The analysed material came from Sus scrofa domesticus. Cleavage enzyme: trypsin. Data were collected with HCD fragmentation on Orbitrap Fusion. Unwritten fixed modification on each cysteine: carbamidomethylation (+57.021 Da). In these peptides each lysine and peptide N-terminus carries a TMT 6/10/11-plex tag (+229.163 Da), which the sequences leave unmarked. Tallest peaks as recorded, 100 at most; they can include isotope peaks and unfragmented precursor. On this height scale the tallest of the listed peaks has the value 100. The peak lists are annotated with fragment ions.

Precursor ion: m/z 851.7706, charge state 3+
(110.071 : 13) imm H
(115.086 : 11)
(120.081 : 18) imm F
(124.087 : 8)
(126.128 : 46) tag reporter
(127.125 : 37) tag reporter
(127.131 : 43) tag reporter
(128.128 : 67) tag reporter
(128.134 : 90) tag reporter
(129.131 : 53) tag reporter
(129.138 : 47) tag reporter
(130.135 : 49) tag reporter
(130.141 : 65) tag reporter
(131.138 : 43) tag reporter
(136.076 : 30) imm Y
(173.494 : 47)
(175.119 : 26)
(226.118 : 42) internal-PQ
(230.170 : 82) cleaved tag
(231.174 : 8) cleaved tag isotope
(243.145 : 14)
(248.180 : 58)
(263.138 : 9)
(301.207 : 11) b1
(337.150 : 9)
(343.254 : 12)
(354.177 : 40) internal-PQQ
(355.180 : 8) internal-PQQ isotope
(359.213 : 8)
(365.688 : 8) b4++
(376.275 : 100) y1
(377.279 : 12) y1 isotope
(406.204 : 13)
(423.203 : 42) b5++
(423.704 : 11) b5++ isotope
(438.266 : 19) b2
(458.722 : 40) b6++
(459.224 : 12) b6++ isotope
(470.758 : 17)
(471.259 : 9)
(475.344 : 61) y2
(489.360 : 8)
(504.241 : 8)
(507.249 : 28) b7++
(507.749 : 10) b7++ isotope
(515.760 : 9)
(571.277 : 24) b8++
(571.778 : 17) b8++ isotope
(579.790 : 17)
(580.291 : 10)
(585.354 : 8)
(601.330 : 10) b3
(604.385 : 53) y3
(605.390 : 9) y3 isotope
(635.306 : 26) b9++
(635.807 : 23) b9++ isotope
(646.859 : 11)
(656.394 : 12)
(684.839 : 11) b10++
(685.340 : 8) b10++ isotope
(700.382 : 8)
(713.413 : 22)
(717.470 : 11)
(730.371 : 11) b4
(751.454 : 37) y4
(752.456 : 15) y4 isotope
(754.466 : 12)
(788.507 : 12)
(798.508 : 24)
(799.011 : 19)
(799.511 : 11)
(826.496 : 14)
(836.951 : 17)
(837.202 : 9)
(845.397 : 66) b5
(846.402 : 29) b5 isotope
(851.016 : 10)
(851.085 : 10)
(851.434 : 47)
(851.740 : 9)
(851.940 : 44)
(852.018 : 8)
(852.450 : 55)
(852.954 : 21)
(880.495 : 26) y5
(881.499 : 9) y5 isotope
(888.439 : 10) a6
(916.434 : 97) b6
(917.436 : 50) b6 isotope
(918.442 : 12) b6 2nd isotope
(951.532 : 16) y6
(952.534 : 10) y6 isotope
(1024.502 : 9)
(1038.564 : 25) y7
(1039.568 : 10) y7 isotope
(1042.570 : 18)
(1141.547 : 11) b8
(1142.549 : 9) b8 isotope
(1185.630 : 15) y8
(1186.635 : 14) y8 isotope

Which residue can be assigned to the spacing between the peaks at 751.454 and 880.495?
The spacing comes out at 129.041. That corresponds to glutamate (E), residue mass 129.043.

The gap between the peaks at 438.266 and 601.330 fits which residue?
Peak-to-peak difference 163.064; matches tyrosine (Y), residue mass 163.063.

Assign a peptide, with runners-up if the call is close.
* AHYEDAPQQVFSAEFEVK: 99%